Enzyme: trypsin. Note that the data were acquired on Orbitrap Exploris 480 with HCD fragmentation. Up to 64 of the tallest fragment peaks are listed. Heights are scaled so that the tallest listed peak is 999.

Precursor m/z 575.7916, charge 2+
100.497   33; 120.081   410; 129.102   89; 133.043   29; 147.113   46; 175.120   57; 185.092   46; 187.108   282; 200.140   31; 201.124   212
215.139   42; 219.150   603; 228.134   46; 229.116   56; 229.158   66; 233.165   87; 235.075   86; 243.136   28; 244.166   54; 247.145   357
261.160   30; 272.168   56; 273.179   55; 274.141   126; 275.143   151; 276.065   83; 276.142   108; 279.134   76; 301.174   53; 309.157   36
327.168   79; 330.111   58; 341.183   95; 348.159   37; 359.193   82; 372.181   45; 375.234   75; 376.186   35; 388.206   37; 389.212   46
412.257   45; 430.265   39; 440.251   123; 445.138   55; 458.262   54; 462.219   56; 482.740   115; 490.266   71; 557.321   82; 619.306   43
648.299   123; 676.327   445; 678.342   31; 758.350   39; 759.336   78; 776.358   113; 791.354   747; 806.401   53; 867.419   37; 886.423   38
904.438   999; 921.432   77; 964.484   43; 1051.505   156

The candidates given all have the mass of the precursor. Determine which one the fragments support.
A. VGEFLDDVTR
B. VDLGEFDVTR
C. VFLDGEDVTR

VFLDGEDVTR, candidate C.

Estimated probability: 99%
Explained peaks: 120.081 Imm-F, 175.120 y1, 201.124 int(VT), 219.150 a2, 233.165 int(FL-CO), 247.145 b2, 261.160 int(FL), 375.234 y3, 376.186 int(FLD), 490.266 y4, 619.306 y5, 676.327 y6, 776.358 b7, 791.354 y7, 886.423 y8-H2O, 904.438 y8, 1051.505 y9